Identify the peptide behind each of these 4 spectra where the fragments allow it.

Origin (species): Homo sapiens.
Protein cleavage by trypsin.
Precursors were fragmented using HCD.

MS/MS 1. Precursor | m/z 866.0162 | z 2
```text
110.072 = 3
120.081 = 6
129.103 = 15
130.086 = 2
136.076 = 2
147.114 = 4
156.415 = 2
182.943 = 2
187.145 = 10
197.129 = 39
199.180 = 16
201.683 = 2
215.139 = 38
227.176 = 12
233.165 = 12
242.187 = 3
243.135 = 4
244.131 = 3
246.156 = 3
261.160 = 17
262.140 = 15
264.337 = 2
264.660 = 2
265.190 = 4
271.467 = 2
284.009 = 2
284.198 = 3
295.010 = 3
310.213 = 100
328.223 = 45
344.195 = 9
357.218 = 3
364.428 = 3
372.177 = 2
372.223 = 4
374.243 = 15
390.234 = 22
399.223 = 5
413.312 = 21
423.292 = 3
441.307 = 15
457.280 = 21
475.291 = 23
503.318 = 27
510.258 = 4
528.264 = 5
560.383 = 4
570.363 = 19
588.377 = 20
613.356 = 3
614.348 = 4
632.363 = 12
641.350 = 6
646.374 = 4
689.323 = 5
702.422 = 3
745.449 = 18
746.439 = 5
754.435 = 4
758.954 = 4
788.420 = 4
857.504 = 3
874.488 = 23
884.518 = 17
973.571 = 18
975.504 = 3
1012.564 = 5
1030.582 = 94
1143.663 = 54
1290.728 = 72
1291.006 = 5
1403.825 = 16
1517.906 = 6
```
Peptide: ITLIFLGVELEIKDK
ID confidence: secure
Runners-up: -
Ion assignments: b3-18 = 310.213, y9 = 1030.582, y11 = 1290.728, y10 = 1143.663, b3 = 328.223, b2-18 = 197.129, b2 = 215.139, y4 = 503.318, y7 = 874.488, internal TLIF = 475.291, y3 = 390.234, a4 = 413.312, b5 = 588.377, b5-18 = 570.363, y8 = 973.571, y6 = 745.449, internal IF = 261.160, internal LI-28 = 199.180, y12 = 1403.825, y1-18 = 129.103, b4 = 441.307, y2 = 262.140, internal LIF = 374.243, internal LI = 227.176, y5 = 632.363, internal IF-28 = 233.165, a2 = 187.145, imm(F) = 120.081, internal LGVE = 399.223, y9-18 = 1012.564, y5-18 = 614.348, a5 = 560.383, y13^2 = 758.954, internal EL = 243.135, y1 = 147.114, y3-18 = 372.223, precursor-17^2 = 857.504, y12^2 = 702.422, b4-18 = 423.292, y2-18 = 244.131, internal IK = 242.187, internal ELE = 372.177, y1-17 = 130.086

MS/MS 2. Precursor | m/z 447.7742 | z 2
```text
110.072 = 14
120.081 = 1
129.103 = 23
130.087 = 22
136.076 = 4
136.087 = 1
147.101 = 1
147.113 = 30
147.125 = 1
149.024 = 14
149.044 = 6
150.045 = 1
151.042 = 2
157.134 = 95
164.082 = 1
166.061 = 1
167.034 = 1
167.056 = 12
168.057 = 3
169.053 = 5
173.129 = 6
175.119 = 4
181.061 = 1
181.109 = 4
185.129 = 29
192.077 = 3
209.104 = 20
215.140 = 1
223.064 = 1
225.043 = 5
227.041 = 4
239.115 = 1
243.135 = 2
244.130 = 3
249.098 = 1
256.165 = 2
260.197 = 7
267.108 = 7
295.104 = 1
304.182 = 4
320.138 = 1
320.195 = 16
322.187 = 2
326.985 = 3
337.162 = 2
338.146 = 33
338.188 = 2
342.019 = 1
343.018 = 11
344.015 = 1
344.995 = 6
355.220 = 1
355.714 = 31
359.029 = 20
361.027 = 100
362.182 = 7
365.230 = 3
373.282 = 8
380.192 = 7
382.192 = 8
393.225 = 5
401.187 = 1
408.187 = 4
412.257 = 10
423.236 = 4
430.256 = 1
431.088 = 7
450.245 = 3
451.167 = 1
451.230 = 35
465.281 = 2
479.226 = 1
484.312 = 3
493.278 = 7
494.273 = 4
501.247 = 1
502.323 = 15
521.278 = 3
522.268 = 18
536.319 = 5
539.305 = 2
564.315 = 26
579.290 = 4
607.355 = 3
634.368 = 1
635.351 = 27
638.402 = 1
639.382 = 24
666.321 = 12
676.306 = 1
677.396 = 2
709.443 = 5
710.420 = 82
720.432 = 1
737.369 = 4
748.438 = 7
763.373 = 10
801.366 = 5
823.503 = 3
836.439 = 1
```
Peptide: AIAHQ[Deamidated]LIK
ID confidence: secure
Runners-up: -
Ion assignments: a2 = 157.134, y6 = 710.420, internal IAHQ[Deamidated] = 451.230, internal AHQ[Deamidated] = 338.146, y6^2 = 355.714, y1 = 147.113, b2 = 185.129, b6 = 635.351, y5 = 639.382, y1-18 = 129.103, y1-17 = 130.087, internal AH = 209.104, b5 = 522.268, y5^2 = 320.195, y4 = 502.323, imm(H) = 110.072, y7^2 = 412.257, y3 = 373.282, internal HQ[Deamidated]LI = 493.278, y2 = 260.197, internal HQ[Deamidated]L = 380.192, b7 = 748.438, internal HQ[Deamidated] = 267.108, b4 = 393.225, a5 = 494.273, internal AH-28 = 181.109, a6 = 607.355, y7 = 823.503, y4-18 = 484.312, a4 = 365.230, internal IAH = 322.187, internal Q[Deamidated]L = 243.135, b3 = 256.165, internal HQ[Deamidated]-28 = 239.115, internal Q[Deamidated]L-28 = 215.140

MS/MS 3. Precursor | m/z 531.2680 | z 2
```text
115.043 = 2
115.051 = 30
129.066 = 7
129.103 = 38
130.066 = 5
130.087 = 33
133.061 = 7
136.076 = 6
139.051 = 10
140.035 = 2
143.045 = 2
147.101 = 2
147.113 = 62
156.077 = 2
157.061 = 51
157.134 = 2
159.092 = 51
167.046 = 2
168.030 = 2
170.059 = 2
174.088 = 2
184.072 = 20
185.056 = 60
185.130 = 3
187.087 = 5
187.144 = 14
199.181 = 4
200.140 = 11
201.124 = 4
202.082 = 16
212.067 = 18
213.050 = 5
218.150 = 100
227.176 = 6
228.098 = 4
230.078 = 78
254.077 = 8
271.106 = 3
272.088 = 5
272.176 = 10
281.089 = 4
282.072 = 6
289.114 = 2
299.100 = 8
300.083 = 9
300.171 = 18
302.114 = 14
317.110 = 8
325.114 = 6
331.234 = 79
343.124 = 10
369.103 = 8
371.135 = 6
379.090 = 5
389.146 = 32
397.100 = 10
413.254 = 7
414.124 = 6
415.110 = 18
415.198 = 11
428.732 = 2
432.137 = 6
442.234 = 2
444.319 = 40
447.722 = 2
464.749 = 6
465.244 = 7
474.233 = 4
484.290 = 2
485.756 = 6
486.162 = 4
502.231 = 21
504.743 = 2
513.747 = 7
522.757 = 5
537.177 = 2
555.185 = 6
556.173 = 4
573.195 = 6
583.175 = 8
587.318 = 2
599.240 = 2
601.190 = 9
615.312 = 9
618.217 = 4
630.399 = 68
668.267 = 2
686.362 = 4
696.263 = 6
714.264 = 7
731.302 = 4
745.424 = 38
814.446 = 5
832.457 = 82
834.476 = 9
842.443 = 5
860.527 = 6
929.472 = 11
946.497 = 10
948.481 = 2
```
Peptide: N[Deamidated]NSDWLLAK
ID confidence: favoured
Runners-up: NN[Deamidated]SDWLLAK - outside chance
Same sequence; the site is what is uncertain.
Ion assignments for the leading candidate: y2 = 218.150, y7 = 832.457, y3 = 331.234, b2 = 230.078, y5 = 630.399, y1 = 147.113, imm(W) = 159.092, y4 = 444.319, y1-18 = 129.103, y6 = 745.424, y1-17 = 130.087, internal SDW = 389.146, internal SDWL = 502.231, b2-18 = 212.067, internal WL = 300.171, b4-17 = 415.110, a2 = 202.082, internal DW = 302.114, internal DWL = 415.198, y2-18 = 200.140, y8-17 = 929.472, y8 = 946.497, internal WL-28 = 272.176, b3-17 = 300.083, b5-17 = 601.190, b3 = 317.110, b3-18 = 299.100, internal WLL = 413.254, y8-17^2 = 465.244, internal LL = 227.176, b4 = 432.137, internal SDW-18 = 371.135, b4-18 = 414.124, y8-18^2 = 464.749, b2-17 = 213.050, y7-18 = 814.446, precursor-17^2 = 522.757, y2-17 = 201.124, b5 = 618.217, b6 = 731.302, internal LL-28 = 199.181, internal LA = 185.130, a3 = 289.114, internal WLLA = 484.290, internal LA-28 = 157.134

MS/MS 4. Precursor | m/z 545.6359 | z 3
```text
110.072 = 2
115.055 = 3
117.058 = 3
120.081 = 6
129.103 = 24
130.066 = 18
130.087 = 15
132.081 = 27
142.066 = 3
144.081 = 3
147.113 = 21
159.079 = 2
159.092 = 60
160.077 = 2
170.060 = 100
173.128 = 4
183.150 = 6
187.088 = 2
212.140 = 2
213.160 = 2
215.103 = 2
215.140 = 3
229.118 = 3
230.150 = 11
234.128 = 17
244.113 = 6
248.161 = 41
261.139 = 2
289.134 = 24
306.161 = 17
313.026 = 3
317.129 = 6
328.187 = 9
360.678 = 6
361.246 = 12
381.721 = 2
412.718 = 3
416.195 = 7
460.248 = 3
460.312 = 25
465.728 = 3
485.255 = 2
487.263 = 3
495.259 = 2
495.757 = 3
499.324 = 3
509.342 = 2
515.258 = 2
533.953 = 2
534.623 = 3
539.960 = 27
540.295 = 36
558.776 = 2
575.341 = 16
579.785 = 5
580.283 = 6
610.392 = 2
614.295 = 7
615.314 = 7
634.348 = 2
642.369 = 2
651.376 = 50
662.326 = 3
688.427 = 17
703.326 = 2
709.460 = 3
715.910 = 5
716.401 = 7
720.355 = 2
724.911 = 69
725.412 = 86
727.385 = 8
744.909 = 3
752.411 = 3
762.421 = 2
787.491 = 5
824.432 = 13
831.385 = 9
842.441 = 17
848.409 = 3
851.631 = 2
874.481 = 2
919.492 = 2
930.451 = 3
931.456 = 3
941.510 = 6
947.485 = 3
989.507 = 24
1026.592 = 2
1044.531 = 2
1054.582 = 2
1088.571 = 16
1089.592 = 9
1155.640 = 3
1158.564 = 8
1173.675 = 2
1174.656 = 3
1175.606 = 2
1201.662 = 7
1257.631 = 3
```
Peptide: WFTREQVLDVLTK
ID confidence: secure
Runners-up: -
Ion assignments: y12^2 M+1 = 725.412, y12^2 = 724.911, imm(W) = 159.092, y11^2 = 651.376, y2 = 248.161, precursor-17^3 M+1 = 540.295, precursor-17^3 = 539.960, y4 = 460.312, y1-18 = 129.103, y1 = 147.113, a2 = 306.161, y6 = 688.427, y5 = 575.341, y1-17 = 130.087, y3 = 361.246, y2-18 = 230.150, internal VLD = 328.187, b6-17 = 831.385, b9-17 = 1158.564, b6-17^2 = 416.195, y12-17^2 = 716.401, b9-17^2 M+1 = 580.283, b5^2 = 360.678, imm(F) = 120.081, b9-17^2 = 579.785, y7 = 787.491, y12-18^2 = 715.910, b6 = 848.409, internal LT = 215.140, b10-17 = 1257.631, internal LD = 229.118, b7-17 M+1 = 931.456, b12^2 = 744.909, b7-17^2 = 465.728, b7-17 = 930.451, b7 = 947.485, b5 = 720.355, internal VL = 213.160, internal TREQ = 515.258, y9-18 = 1026.592, y11-18^2 = 642.369, internal DV = 215.103, b5-17 = 703.326